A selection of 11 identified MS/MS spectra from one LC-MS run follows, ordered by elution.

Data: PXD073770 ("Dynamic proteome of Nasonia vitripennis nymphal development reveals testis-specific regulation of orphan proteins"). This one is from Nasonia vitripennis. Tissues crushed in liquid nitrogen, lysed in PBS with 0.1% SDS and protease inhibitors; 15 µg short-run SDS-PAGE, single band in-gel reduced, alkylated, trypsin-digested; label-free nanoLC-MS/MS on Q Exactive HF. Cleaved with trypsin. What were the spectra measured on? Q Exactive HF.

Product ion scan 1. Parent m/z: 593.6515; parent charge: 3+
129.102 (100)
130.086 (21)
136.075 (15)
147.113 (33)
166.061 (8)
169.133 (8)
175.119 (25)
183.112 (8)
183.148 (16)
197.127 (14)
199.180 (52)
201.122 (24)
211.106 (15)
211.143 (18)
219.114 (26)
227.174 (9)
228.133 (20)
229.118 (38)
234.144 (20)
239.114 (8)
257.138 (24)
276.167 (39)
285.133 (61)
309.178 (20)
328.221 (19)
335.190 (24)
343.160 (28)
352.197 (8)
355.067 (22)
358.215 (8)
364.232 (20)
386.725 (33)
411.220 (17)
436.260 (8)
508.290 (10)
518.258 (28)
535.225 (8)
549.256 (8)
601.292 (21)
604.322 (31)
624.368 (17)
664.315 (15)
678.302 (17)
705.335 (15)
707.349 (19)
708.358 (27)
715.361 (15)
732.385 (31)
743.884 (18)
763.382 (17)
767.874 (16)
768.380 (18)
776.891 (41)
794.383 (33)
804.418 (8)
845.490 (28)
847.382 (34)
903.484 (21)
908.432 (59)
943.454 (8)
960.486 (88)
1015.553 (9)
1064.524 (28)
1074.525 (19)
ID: LLHTLHGVNSDSGLTSK
P(correct): 0.99
Lower-ranked matches: none
Formula: C76H127N23O26 | Matched intensity: 41% | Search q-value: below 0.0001 | Measured neutral mass: 1777.933 Da | Order not fixed by the main ion series: T4-L5, D11-L14
Peak assignments: 129.102 y1-H2O; 908.432 y9; 199.180 a2; 776.891 y15++; 147.113 y1; 794.383 y8; 386.725 b7++; 518.258 y15+++; 1064.524 y11; 708.358 y14++; 335.190 y3; 601.292 y12++; 130.086 y1-NH3; 364.232 b3; 234.144 y2; 707.349 y7; 768.380 y15-NH3++; 767.874 y15-H2O++; 227.174 b2; 352.197 int(LHT); 436.260 b8++; 358.215 b6++

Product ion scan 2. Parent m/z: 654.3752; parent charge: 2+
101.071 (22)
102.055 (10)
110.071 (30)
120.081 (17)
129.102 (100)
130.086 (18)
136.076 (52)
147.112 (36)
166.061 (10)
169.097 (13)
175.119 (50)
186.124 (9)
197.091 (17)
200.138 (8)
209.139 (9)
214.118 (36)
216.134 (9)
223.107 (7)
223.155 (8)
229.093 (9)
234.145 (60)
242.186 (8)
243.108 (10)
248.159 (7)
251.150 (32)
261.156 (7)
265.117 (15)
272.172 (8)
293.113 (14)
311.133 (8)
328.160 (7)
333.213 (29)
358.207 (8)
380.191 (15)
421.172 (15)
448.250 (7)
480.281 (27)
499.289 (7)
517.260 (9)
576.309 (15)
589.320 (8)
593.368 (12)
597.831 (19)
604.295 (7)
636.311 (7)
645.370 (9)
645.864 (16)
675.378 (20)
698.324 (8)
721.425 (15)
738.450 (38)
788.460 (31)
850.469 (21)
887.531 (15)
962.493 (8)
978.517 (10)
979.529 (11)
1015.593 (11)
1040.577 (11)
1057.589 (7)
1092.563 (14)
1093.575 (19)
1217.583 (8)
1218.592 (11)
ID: LHELELELRR
P(correct): 0.90
Lower-ranked matches: none
Formula: C57H98N18O17 | Matched intensity: 19% | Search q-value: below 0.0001 | Measured neutral mass: 1306.736 Da | Order not fixed by the main ion series: L4-R9
Peak assignments: 175.119 y1; 251.150 b2; 110.071 imm. H; 597.831 y9++; 645.864 precursor-NH3++; 380.191 b3; 1040.577 y8-NH3; 102.055 imm. E; 645.370 precursor-H2O++; 589.320 y9-NH3++; 223.155 a2; 1057.589 y8
Apparently also in the isolation window: VNNQEQLFVSK/2 at m/z 653.34, with 147.112 y1; 214.118 b2; 234.145 y2; 328.160 b3; 333.213 y3; 480.281 y4; 593.368 y5; 721.425 y6; 850.469 y7; 978.517 y8; 1092.563 y9

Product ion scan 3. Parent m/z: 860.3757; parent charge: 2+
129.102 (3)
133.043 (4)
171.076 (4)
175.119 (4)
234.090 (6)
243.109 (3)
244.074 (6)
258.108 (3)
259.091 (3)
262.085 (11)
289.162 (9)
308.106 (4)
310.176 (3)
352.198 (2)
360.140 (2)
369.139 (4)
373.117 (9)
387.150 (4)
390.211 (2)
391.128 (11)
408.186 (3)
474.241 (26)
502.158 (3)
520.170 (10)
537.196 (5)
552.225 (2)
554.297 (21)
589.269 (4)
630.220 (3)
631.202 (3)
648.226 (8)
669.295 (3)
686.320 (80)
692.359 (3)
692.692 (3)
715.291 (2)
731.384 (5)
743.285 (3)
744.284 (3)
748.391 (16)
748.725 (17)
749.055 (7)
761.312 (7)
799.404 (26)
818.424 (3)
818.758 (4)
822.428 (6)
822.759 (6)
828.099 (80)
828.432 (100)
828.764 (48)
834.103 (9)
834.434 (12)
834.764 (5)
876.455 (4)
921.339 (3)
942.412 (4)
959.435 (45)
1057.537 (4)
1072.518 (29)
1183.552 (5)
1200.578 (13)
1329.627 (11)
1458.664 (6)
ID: C[Carbamidomethyl]TEEQLC[Carbamidomethyl]LPDGQGGR
P(correct): 0.99
Lower-ranked matches: none
Formula: C67H110N22O27S2 | Matched intensity: 49% | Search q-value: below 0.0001 | Measured neutral mass: 1718.737 Da | Order not fixed by the main ion series: C1-T2, G11-Q12
Peak assignments: 686.320 y7; 959.435 y9; 1072.518 y10; 474.241 y5; 799.404 y8; 1200.578 y11; 391.128 b3; 262.085 b2; 1329.627 y12; 520.170 b4; 289.162 y3; 373.117 b3-H2O; 648.226 b5; 761.312 b6; 1458.664 y13; 234.090 a2; 244.074 b2-H2O; 1183.552 y11-NH3; 369.139 int(EEQ-H2O); 589.269 y6; 175.119 y1; 387.150 int(EEQ); 133.043 a1; 942.412 y9-NH3; 243.109 int(GQG); 502.158 b4-H2O; 259.091 int(EE); 258.108 int(EQ); 921.339 b7; 744.284 b6-NH3; 630.220 b5-H2O; 669.295 y7-NH3; 631.202 b5-NH3; 360.140 int(TEE)

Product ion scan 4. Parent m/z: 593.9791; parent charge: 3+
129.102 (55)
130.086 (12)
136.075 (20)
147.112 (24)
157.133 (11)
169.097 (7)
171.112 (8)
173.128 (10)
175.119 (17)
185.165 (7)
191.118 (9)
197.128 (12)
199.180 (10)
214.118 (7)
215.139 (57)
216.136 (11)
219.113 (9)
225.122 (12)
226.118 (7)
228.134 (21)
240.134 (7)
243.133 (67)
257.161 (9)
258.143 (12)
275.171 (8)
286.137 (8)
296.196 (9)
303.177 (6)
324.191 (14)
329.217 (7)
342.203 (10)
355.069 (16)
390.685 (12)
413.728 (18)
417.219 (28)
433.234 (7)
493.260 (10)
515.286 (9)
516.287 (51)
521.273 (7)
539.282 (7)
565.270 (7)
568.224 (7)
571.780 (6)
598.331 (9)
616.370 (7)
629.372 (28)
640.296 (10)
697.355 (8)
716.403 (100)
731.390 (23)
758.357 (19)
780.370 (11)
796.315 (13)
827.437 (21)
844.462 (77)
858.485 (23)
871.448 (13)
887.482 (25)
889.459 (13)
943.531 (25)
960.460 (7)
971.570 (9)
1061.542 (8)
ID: DNKVHGEIGVDDLIQK
P(correct): 0.90
Lower-ranked matches: none
Formula: C76H126N22O27 | Matched intensity: 19% | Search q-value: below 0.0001 | Measured neutral mass: 1778.915 Da | Order not fixed by the main ion series: D1-E7, G9-V10
Peak assignments: 129.102 y1-H2O; 887.482 y8; 147.112 y1; 731.390 y6; 258.143 y2-NH3; 130.086 y1-NH3; 390.685 b7++; 780.370 b7; 640.296 b12++; 257.161 y2-H2O; 275.171 y2; 616.370 y5

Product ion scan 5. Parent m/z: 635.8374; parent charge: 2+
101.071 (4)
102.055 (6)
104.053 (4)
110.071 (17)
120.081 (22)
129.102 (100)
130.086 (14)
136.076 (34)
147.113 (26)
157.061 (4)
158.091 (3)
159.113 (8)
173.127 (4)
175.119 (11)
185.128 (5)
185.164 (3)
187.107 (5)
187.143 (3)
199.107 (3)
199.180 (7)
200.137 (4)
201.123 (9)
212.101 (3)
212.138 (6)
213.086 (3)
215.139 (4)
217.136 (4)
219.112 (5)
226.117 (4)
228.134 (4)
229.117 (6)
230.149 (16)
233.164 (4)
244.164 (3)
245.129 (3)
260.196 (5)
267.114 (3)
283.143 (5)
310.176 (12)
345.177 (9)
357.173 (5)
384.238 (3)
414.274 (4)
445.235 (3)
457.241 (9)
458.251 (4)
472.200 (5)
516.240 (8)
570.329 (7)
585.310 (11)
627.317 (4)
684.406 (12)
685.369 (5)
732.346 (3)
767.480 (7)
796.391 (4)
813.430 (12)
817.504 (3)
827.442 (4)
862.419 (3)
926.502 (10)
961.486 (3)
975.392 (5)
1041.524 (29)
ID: TKDIQDLFYK
P(correct): 0.99
Lower-ranked matches: none
Formula: C59H91N13O18 | Matched intensity: 61% | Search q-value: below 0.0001 | Measured neutral mass: 1269.660 Da | Order not fixed by the main ion series: I4-D6
Peak assignments: 129.102 y1-H2O; 136.076 imm. Y; 1041.524 y8; 147.113 y1; 120.081 imm. F; 230.149 b2; 130.086 y1-NH3; 310.176 y2; 585.310 y9++; 926.502 y7; 345.177 b3; 201.123 int(DI-CO); 457.241 y3; 570.329 y4; 229.117 int(DI); 212.138 b2-H2O; 472.200 int(DIQD); 101.071 imm. Q; 627.317 precursor-NH3++; 796.391 y6-NH3; 961.486 b8

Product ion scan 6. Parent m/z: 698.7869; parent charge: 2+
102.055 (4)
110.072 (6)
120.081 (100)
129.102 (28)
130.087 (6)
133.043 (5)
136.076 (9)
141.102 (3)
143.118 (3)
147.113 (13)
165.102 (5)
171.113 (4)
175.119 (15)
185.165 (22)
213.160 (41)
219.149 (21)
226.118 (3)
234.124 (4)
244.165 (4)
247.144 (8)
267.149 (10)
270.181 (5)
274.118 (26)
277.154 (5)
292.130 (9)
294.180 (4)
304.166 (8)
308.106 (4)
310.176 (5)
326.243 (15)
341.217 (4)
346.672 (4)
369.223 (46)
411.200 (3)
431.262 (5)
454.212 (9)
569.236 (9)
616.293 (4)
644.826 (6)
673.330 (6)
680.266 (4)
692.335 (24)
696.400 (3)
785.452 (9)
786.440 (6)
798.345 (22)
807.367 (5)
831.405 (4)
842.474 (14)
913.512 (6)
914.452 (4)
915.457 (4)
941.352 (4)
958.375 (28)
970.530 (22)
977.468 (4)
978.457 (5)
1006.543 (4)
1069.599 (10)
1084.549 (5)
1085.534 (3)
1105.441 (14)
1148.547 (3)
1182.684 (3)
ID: GSFFC[Carbamidomethyl]TQDC[Carbamidomethyl]FK
P(correct): 0.99
Lower-ranked matches: none
Formula: C61H85N15O19S2 | Matched intensity: 41% | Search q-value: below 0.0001 | Measured neutral mass: 1395.559 Da | Order not fixed by the main ion series: G1-F3, T6-Q7
Peak assignments: 120.081 imm. F; 129.102 y1-H2O; 958.375 y7; 274.118 b3-H2O; 798.345 y6; 1105.441 y8; 147.113 y1; 569.236 y4; 454.212 y3; 292.130 b3; 130.087 y1-NH3; 133.043 imm. C(cam); 277.154 y2-NH3; 941.352 y7-NH3; 680.266 y5-NH3; 294.180 y2
Apparently also in the isolation window: IVIVGAGPSGIAAAAK/2 at m/z 697.92, with 213.160 b2; 326.243 b3; 431.262 y5; 785.452 y9; 842.474 y10; 913.512 y11; 970.530 y12; 1069.599 y13; 1182.684 y14

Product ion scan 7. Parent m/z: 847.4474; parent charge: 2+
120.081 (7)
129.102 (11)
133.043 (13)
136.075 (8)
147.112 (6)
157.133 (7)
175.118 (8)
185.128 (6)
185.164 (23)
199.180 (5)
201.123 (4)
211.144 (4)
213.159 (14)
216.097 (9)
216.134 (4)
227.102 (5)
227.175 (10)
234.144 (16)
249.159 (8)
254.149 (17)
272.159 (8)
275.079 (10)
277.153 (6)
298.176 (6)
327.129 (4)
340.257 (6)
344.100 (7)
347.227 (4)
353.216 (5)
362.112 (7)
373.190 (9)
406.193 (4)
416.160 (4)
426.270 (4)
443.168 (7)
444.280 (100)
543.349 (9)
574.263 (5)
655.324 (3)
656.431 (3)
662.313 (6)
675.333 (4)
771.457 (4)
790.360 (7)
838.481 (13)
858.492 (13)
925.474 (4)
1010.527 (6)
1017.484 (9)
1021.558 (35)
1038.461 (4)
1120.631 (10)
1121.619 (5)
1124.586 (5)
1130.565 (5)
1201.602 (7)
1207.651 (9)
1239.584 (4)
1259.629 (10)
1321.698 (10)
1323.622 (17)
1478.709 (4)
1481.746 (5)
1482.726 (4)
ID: VLC[Carbamidomethyl]NSVYSDIVPLSK
P(correct): 0.99
Lower-ranked matches: none
Formula: C75H124N18O24S | Matched intensity: 60% | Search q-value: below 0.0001 | Measured neutral mass: 1692.880 Da | Order not fixed by the main ion series: V1-L2
Peak assignments: 444.280 y4; 1021.558 y9; 185.164 a2; 234.144 y2; 213.159 b2; 858.492 y8; 133.043 imm. C(cam); 129.102 y1-H2O; 275.079 int(C[Carbamidomethyl]N); 1120.631 y10; 1321.698 y12; 543.349 y5; 1207.651 y11; 373.190 b3; 136.075 imm. Y; 362.112 int(C[Carbamidomethyl]NS); 344.100 int(C[Carbamidomethyl]NS-H2O); 147.112 y1; 298.176 int(PLS); 574.263 b5; 347.227 y3; 426.270 y4-H2O; 771.457 y7; 1038.461 b9; 216.134 y2-H2O; 211.144 int(PL); 201.123 int(LS); 655.324 b6-H2O; 656.431 y6
Apparently also in the isolation window: SQFEALNIWYEHR/2 at m/z 846.91, with 175.118 y1; 216.097 b2; 790.360 y5; 1017.484 y7; 1130.565 y8; 1201.602 y9

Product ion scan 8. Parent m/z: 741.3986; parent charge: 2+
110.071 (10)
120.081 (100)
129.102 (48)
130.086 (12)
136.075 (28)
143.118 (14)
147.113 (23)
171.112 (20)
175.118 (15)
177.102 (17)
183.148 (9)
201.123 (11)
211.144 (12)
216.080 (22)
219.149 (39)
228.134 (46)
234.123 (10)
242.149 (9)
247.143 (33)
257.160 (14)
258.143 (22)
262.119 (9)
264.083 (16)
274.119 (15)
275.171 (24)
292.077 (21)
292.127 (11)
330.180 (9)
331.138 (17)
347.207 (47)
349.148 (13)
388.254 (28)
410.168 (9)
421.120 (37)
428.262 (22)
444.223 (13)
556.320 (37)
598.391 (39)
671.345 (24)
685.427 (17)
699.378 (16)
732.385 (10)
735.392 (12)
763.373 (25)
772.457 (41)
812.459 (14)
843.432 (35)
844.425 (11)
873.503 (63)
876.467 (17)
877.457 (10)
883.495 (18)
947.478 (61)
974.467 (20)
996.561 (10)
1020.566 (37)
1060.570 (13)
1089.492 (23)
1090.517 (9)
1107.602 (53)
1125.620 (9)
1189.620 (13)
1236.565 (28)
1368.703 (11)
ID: IGGFSFTSSPIIQK
P(correct): 0.90
Lower-ranked matches: none
Formula: C69H108N16O20 | Matched intensity: 46% | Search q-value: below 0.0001 | Measured neutral mass: 1480.783 Da | Order not fixed by the main ion series: P10-I11
Peak assignments: 120.081 imm. F; 873.503 y8; 1107.602 y10; 129.102 y1-H2O; 228.134 b3; 772.457 y7; 598.391 y5; 1020.566 y9; 388.254 y3; 275.171 y2; 147.113 y1; 258.143 y2-NH3; 171.112 b2; 685.427 y6; 274.119 int(GFS-H2O); 257.160 y2-H2O; 143.118 a2; 1189.620 b12-H2O; 444.223 b5-H2O; 349.148 int(GGFS); 130.086 y1-NH3; 1368.703 y13; 292.127 int(GFS); 262.119 int(GGF)
Apparently also in the isolation window: VFFDMTADGAPVGR/2 at m/z 741.85, with 175.118 y1; 247.143 b2; 428.262 y4; 556.320 y6; 671.345 y7; 843.432 y9; 974.467 y10; 1089.492 y11; 1236.565 y12

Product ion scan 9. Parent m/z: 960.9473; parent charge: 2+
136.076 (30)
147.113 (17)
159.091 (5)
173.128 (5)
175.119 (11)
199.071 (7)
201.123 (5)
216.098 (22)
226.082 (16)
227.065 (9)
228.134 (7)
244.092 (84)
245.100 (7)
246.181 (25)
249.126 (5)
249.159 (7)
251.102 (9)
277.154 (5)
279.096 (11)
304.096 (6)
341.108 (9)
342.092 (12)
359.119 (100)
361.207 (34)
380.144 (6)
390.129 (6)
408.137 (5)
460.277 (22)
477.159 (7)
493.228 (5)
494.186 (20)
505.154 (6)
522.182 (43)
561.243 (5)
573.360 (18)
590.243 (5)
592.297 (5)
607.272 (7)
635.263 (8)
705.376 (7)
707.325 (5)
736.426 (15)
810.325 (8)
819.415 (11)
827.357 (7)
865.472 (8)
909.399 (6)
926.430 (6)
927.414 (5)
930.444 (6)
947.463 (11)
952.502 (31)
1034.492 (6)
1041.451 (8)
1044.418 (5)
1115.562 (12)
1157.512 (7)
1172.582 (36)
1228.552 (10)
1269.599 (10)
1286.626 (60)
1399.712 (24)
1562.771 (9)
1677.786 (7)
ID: NEDYINGYSEYLVDVK
P(correct): 0.99
Lower-ranked matches: none
Formula: C86H125N19O31 | Matched intensity: 81% | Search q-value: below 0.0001 | Measured neutral mass: 1919.880 Da | Order not fixed by the main ion series: N1-E2
Peak assignments: 359.119 b3; 244.092 b2; 1286.626 y11; 522.182 b4; 1172.582 y10; 361.207 y3; 952.502 y8; 136.076 imm. Y; 246.181 y2; 1399.712 y12; 216.098 a2; 460.277 y4; 494.186 a4; 573.360 y5; 147.113 y1; 226.082 b2-H2O; 736.426 y6; 1115.562 y9; 342.092 b3-NH3; 279.096 int(DY); 1269.599 y11-NH3; 1562.771 y13; 227.065 b2-NH3; 341.108 b3-H2O; 251.102 int(YS); 635.263 b5; 865.472 y7; 607.272 a5; 1677.786 y14; 249.159 int(YI-CO); 228.134 int(IN); 380.144 int(YSE); 505.154 b4-NH3; 390.129 int(EDY-H2O); 277.154 int(YI); 408.137 int(EDY); 493.228 int(SEYL)

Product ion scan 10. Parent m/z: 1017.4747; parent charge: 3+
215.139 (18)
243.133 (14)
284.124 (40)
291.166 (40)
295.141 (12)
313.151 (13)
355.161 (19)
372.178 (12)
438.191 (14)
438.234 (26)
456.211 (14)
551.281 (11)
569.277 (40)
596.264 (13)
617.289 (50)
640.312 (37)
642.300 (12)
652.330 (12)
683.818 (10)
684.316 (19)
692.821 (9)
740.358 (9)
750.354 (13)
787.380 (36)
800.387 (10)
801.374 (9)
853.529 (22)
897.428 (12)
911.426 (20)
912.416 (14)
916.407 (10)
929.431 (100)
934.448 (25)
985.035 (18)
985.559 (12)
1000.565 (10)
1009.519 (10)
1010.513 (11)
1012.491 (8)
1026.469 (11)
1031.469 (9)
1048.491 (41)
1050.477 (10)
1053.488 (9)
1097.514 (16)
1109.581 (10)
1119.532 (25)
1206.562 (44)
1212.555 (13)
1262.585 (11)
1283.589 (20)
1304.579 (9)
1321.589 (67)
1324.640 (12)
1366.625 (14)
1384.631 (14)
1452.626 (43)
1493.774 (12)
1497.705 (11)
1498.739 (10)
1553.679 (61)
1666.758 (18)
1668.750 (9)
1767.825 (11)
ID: GSTGKGEPSQPADATLTMDSANFFAMFSGK
P(correct): 0.90
Lower-ranked matches: none
Formula: C131H200N34O46S2 | Matched intensity: 73% | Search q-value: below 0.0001 | Measured neutral mass: 3049.402 Da | Order not fixed by the main ion series: G1-E7, P8-S9, P11-A12, S28-K30
Peak assignments: 929.431 b10; 1321.589 y12; 1553.679 y14; 617.289 b7; 1206.562 y11; 1452.626 y13; 1048.491 y9; 291.166 y3; 284.124 int(GEP); 569.277 y5; 640.312 y6; 787.380 y7; 438.234 y4; 1119.532 y10; 934.448 y8; 911.426 b10-H2O; 1283.589 b14; 355.161 int(PADA); 1666.758 y15; 215.139 int(TL); 1097.514 b12; 456.211 b10-H2O++; 1366.625 b15-H2O; 1384.631 b15; 596.264 int(PSQPAD); 313.151 int(PSQ); 1212.555 b13; 642.300 b14++; 295.141 int(FF); 1497.705 b16; 683.818 b15-H2O++; 692.821 b15++; 740.358 b16-H2O++; 801.374 b9; 1031.469 y9-NH3

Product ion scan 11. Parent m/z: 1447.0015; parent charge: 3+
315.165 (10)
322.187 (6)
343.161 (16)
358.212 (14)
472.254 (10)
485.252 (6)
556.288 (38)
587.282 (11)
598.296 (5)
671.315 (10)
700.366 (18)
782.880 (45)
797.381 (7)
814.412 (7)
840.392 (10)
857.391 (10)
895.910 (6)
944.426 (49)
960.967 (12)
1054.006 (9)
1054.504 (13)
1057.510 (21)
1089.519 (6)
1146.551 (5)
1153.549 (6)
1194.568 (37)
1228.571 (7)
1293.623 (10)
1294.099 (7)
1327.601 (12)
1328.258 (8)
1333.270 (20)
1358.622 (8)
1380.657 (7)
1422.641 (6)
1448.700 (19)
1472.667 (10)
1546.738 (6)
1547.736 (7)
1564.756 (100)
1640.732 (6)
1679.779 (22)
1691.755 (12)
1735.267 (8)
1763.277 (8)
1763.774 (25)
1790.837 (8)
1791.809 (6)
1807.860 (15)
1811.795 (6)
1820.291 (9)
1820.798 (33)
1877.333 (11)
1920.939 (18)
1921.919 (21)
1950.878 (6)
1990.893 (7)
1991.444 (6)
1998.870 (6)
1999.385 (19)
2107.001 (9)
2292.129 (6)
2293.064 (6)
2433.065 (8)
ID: AAAEPFLNGSTSSYVEEMYNAWLQDPSSVHISWDAYFR
P(correct): 0.99
Lower-ranked matches: none
Formula: C197H276N48O62S | Matched intensity: 74% | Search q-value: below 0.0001 | Measured neutral mass: 4337.983 Da | Order not fixed by the main ion series: A1-E4, P5-F6, G9-T11, S13-V15, E16-N20, P26-S27, F37-R38
Peak assignments: 1564.756 y13; 944.426 y7; 782.880 y13++; 556.288 y4; 1194.568 y9; 1820.798 y31++ iso1; 1763.774 y30++ iso1; 1679.779 y14; 1057.510 y8; 700.366 b7; 1920.939 y16; 343.161 b4; 1807.860 y15; 358.212 int(PFL); 1054.504 y17++ iso1; 960.967 y16++; 587.282 b6; 472.254 int(PFLN); 1293.623 y10; 840.392 y14++; 671.315 y5; 857.391 y6; 315.165 a4; 2107.001 y17; 1820.291 y31++; 1054.006 y17++; 1763.277 y30++; 1380.657 y11; 1547.736 y13-NH3; 814.412 b8; 797.381 b8-NH3; 1422.641 y23++; 485.252 y3; 895.910 y15-NH3++; 1640.732 y27++; 1546.738 y13-H2O; 1811.795 y31-NH3++; 322.187 y2; 1089.519 y18++; 1146.551 b12